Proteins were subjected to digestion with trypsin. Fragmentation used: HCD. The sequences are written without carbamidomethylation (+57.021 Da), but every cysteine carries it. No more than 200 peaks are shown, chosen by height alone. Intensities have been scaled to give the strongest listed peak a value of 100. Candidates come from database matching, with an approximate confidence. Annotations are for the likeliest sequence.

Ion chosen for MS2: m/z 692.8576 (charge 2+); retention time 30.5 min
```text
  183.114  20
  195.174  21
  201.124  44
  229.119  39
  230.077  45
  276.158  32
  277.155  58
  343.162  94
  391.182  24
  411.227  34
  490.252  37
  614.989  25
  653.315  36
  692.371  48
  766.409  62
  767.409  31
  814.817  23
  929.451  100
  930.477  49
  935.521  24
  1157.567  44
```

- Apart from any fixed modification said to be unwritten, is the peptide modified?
  No, none.

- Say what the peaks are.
  y2 = 276.158; y3 = 391.182; y4 = 490.252; y5 = 653.315; y6 = 766.409; y7 = 929.451; y9 = 1157.567; b3 = 343.162; int DI-CO = 201.124; int DI = 229.119; int ND = 230.077; int IY = 277.155; y6 iso1 = 767.409

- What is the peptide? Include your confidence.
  {"INDIYLYVDEK": "99%"}